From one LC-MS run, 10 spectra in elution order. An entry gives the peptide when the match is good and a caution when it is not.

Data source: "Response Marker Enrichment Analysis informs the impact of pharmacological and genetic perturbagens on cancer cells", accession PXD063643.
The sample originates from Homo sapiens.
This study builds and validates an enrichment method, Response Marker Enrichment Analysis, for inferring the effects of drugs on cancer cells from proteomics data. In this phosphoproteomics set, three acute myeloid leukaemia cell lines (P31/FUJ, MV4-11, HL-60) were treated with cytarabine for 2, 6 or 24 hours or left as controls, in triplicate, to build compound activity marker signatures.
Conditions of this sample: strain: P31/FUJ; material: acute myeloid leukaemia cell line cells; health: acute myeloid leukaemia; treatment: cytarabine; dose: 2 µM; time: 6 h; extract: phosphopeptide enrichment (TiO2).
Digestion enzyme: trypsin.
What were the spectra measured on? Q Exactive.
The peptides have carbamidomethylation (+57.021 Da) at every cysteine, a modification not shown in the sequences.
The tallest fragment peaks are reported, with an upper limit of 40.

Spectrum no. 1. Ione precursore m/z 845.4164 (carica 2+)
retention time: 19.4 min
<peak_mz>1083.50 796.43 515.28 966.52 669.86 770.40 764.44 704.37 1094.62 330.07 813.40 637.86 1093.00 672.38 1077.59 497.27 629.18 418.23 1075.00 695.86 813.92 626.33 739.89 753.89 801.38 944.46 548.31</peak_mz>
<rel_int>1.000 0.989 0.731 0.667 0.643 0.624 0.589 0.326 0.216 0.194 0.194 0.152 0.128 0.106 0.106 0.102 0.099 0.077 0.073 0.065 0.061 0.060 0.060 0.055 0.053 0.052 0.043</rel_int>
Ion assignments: y_4 418.23; y_5-H2O 497.27; y_5 515.28; b_6-H3PO4 626.33; y_13-CH4SO^2 637.86; y_13^2 669.86; y_14-H3PO4^2 704.37; y_15-H3PO4^2 739.89; y_8 770.40; prec-H3PO4^2 796.43; y_10 966.52; b_11-H3PO4 1077.59; y_11 1094.62
Top candidate: LAS[Phospho]PM[Oxidation]KPVPGTPPSSK (secure)
Order taken from the database: L1-S3, P4-M5, P7-V8, P9-T11, P13-K16

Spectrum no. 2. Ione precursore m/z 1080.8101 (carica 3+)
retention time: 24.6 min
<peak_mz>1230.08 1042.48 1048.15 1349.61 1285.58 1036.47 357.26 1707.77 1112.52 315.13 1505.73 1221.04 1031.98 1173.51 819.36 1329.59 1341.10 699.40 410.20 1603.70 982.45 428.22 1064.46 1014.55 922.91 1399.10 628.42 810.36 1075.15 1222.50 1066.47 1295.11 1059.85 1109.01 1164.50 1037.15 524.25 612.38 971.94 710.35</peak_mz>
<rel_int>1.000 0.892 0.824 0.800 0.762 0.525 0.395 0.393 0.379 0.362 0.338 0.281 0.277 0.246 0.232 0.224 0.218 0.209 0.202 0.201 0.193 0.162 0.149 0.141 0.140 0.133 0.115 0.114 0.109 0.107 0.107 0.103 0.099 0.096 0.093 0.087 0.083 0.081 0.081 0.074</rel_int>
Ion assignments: b_3 315.13; b_4-H2O 410.20; b_4 428.22; y_4 524.25; y_7-H3PO4 699.40; y_6 710.35; b_14-H2O^2 810.36; b_14^2 819.36; y_10-H3PO4 1014.55; prec-H3PO4^3 1048.15; prec-NH3^3 1075.15; y_10 1112.52; y_15-H3PO4 1505.73; y_15 1603.70; y_17-H3PO4 1707.77
Top candidate: EANLQQNEEKNHSDSSTSESEVSSVS[Phospho]PLK (favoured) / EANLQQNEEKNHSDSSTSESEVSS[Phospho]VSPLK (outside chance)
Too few site-determining ions to place the modification firmly.

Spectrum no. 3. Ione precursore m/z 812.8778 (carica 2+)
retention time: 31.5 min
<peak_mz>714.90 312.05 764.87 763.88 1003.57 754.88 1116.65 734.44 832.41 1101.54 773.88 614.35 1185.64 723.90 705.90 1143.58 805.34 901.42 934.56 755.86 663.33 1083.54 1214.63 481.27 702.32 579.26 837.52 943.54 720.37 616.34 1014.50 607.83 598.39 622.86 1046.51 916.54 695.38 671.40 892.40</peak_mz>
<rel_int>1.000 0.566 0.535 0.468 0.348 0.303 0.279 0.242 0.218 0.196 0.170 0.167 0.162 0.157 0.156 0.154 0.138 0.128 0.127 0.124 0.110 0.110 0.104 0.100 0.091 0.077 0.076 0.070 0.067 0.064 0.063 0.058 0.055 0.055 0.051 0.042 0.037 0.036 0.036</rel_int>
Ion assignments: y_5 579.26; y_11-H3PO4^2 607.83; b_7-H3PO4 695.38; y_13-H3PO4^2 720.37; y_7-H3PO4 734.44; prec-H3PO4^2 763.88; y_7 832.41; y_8-H3PO4 901.42; y_9-H3PO4 1014.50; b_9 1046.51; y_10-H3PO4 1101.54; b_10 1143.58; y_11-H3PO4 1214.63
Top candidate: SPQLSLS[Phospho]PRPAS[Phospho]PK (probable) / SPQLS[Phospho]LSPRPAS[Phospho]PK (outside chance)
Too few site-determining ions to place the modification firmly.
Order taken from the database: S1-S7, P8-R9, A11-K14

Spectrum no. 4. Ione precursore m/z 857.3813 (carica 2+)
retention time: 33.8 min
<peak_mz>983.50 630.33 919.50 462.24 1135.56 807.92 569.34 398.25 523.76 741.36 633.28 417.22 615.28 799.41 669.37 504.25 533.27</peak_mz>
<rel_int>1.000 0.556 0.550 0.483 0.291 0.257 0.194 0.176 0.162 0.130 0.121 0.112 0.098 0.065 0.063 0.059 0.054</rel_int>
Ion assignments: y_4 462.24; b_5-H3PO4 504.25; y_5 533.27; y_6 630.33; b_6-H3PO4 633.28; y_7-NH3 741.36; y_9-CH4SO 919.50; y_9 983.50
Top candidate: SLSFS[Phospho]EPQQPAPAM[Oxidation]K (uncertain) / SLS[Phospho]FSEPQQPAPAM[Oxidation]K (outside chance) / S[Phospho]LSFSEPQQPAPAM[Oxidation]K (outside chance)
Too few site-determining ions to place the modification firmly.

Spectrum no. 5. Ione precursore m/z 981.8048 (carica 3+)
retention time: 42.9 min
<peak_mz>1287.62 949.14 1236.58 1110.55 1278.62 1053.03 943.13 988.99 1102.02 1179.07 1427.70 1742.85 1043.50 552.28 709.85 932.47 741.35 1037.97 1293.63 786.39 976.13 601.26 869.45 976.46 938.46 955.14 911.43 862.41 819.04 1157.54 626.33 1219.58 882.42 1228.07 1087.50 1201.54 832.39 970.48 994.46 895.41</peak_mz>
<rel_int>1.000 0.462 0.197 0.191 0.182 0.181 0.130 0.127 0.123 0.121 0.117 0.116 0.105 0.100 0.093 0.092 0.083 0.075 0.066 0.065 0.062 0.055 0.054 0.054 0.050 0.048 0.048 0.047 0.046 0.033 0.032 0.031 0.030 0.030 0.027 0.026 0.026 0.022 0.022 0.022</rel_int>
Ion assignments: y_9-H3PO4^2 552.28; b_5 626.33; y_12-H3PO4^2 709.85; b_6 741.35; b_7 869.45; y_16-H3PO4^2 938.46; prec-H3PO4^3 949.14; y_17-H3PO4^2 988.99; y_17^2 1037.97; y_18-H3PO4^2 1053.03; y_18^2 1102.02; y_19-H3PO4^2 1110.55; y_20-H3PO4^2 1179.07; y_9 1201.54; y_20^2 1228.07; y_21-H3PO4^2 1236.58; b_22-H3PO4^2 1287.62; b_15 1742.85
Top candidate: LFLDHDKTLQTDSIDS[Phospho]FETQRTPR (uncertain) / LFLDHDKTLQTDSIDSFETQRT[Phospho]PR (outside chance) / LFLDHDKTLQTDSIDSFET[Phospho]QRTPR (outside chance)
Too few site-determining ions to place the modification firmly.

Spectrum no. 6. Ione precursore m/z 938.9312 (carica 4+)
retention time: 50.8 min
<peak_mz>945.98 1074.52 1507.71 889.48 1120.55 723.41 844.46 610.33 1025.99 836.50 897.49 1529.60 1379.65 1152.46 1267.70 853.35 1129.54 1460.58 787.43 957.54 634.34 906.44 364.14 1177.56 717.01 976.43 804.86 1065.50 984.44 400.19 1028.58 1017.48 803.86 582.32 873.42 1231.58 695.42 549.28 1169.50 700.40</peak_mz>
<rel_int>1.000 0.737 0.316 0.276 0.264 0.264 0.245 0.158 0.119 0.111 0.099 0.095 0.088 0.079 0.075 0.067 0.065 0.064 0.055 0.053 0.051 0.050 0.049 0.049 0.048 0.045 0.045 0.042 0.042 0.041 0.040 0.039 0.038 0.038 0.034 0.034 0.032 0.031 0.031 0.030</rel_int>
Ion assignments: y_5 549.28; b_5 610.33; a_6 695.42; b_6 723.41; b_7 836.50; y_18^2 945.98; y_19-NH3^2 1017.48; y_19^2 1025.99; y_20-H2O^2 1065.50; y_20^2 1074.52; y_21-H2O^2 1129.54; b_12-H3PO4 1379.65; b_12-NH3 1460.58; b_13-H3PO4 1507.71
Top candidate: RNEPIIIS[Phospho]DDDEQPCPGSDTSSAHYIILSDSLK (probable)
Order taken from the database: R1-I5, S8-Q13, P16-L28, S29-K33

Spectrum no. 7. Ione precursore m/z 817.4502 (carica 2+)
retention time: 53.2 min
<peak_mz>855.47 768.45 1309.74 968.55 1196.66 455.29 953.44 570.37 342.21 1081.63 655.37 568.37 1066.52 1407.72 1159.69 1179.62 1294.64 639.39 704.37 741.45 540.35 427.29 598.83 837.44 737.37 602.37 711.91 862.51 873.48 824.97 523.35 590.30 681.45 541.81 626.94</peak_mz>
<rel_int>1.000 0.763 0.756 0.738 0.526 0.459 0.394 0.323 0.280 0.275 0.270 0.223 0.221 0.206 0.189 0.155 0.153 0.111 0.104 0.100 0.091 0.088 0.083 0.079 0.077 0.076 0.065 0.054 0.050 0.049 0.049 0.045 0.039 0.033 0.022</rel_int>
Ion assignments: a_4 427.29; b_4 455.29; b_5 568.37; y_5 570.37; y_10^2 590.30; y_11-H3PO4^2 598.83; y_6-H3PO4 639.39; y_12-H3PO4^2 655.37; b_6 681.45; y_12^2 704.37; y_13-H3PO4^2 711.91; y_6 737.37; prec-H3PO4^2 768.45; y_8-H3PO4 855.47; y_8 953.44; y_9-H3PO4 968.55; y_9 1066.52; y_10-H3PO4 1081.63; y_10 1179.62; y_11-H3PO4 1196.66; y_11 1294.64; y_12-H3PO4 1309.74; y_12 1407.72
Top candidate: IILDLISES[Phospho]PIKGR (secure)
Order taken from the database: S7-E8, P10-R14

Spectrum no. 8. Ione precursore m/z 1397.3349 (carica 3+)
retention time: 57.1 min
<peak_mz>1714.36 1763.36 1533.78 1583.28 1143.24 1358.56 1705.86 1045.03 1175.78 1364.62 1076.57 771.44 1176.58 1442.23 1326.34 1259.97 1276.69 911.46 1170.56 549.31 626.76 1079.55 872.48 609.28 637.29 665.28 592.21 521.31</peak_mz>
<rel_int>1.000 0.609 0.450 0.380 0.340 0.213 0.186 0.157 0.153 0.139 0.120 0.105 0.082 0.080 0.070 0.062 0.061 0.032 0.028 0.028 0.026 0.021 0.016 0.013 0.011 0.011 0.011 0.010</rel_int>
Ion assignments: b_6 665.28; y_7 771.44; y_8 872.48; y_17^2 911.46; y_20^2 1045.03; y_10 1076.57; y_21-H3PO4^2 1079.55; y_22-NH3^2 1176.58; y_12 1276.69; y_30-H3PO4^2 1533.78; y_33-H3PO4^2 1714.36; y_33^2 1763.36
Top candidate: T[Phospho]VSSPIPYTPSPSSSRPIS[Phospho]PGLSYASHTVGFTPPTSLTR (uncertain) / T[Phospho]VSSPIPYTPS[Phospho]PSSSRPISPGLSYASHTVGFTPPTSLTR (outside chance) / TVSS[Phospho]PIPYTPSPS[Phospho]SSRPISPGLSYASHTVGFTPPTSLTR (outside chance)
Too few site-determining ions to place the modification firmly.

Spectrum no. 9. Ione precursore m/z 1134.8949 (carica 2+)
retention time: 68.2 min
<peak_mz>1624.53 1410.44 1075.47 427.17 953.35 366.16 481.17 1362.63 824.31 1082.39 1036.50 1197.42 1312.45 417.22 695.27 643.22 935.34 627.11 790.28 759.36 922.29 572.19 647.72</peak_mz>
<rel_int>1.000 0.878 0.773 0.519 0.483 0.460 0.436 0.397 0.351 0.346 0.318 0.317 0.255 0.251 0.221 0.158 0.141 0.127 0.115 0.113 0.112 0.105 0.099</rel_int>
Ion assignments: y_3 427.17; y_4-NH3 481.17; b_6-H3PO4 695.27; b_7-H3PO4 824.31; b_7 922.29; b_8-H3PO4 953.35; b_9-H3PO4 1082.39; b_10-H3PO4 1197.42; b_11-H3PO4 1312.45; b_11 1410.44; b_13 1624.53
Top candidate: YFAES[Phospho]DEEEDDVDFAM[Oxidation]FN (probable)
Order taken from the database: Y1-E7, E8-D11, V12-D13, F14-A15, M16-N18

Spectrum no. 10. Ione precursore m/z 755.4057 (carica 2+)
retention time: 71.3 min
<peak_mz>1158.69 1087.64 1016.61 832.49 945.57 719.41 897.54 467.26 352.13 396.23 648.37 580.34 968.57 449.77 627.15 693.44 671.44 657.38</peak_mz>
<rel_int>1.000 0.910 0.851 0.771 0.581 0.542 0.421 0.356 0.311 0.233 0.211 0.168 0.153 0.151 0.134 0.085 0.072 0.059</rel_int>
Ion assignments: b_5-H3PO4 396.23; b_6-H3PO4 467.26; b_7-H3PO4 580.34; y_6 648.37; y_7 719.41; y_8 832.49; y_9 945.57; y_10 1016.61; y_11 1087.64; y_12 1158.69
Top candidate: S[Phospho]ALAAAILATTLTGR (secure)
Order taken from the database: S1-L3, T10-R15